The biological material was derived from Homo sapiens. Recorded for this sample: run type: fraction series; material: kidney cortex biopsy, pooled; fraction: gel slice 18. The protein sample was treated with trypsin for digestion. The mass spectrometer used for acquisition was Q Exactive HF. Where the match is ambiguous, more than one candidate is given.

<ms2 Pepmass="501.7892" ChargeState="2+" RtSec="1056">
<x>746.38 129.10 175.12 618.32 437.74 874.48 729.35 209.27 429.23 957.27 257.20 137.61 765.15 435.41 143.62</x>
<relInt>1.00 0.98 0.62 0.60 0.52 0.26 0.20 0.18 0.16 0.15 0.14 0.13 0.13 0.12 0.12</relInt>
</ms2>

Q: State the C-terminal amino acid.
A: Arginine, i.e. R.

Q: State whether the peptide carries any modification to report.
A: No, none.

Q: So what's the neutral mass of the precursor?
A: With 1.00728 as the proton mass, (m/z − 1.00728) × 2 = 1001.564 Da.

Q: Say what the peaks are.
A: y1 175.12; b2 257.20; y8-NH3^2 429.23; y8^2 437.74; y6 618.32; y7-NH3 729.35; y7 746.38; y8 874.48

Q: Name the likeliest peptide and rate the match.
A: KKQGTDAVR
Probability correct: 99%